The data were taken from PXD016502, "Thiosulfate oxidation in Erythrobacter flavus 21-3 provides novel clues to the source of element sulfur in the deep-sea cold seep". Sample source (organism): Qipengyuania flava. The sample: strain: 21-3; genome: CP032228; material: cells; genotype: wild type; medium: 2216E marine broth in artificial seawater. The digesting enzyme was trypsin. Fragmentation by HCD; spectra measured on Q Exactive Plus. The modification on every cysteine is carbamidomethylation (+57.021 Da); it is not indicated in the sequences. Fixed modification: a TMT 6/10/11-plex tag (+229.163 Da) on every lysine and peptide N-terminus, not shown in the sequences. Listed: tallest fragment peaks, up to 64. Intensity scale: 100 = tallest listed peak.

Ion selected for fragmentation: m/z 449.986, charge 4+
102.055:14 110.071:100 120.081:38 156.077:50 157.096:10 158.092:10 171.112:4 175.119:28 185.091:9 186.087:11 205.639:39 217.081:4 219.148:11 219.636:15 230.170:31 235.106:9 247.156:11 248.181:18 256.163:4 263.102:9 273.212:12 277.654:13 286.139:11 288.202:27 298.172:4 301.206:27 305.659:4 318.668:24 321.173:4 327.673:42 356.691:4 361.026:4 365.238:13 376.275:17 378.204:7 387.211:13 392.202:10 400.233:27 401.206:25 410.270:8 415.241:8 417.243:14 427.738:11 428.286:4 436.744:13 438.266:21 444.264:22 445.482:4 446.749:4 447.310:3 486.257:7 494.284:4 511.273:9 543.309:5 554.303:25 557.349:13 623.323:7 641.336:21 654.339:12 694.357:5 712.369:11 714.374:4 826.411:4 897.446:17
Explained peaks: 175.119: y1 | 288.202: y2 | 417.243: y3 | 554.303: y4 | 277.654: y4^2 | 641.336: y5 | 321.173: y5^2 | 712.369: y6 | 356.691: y6^2 | 826.411: y7 | 897.446: y8 | 301.206: b1 | 438.266: b2 | 219.636: b2^2 | 654.339: b4 | 327.673: b4^2 | 401.206: b5^2 | 486.257: b7^2 | 158.092: y1-NH3 | 623.323: y5-H2O | 694.357: y6-H2O | 318.668: b4-H2O^2 | 392.202: b5-H2O^2 | 273.212: a1 | 410.270: a2 | 445.482: precursor-H2O^4 | 171.112: internal VA | 186.087: internal AN | 217.081: internal TD | 235.106: internal DF-CO | 263.102: internal DF | 102.055: Imm-E | 110.071: Imm-H | 120.081: Imm-F | 230.170: whole tag
Possible sequences:
* AHTDFVANASHELR | 99%
Calculated monoisotopic mass: 1795.9168 Da
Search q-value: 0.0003
Order taken from the database: T3-D4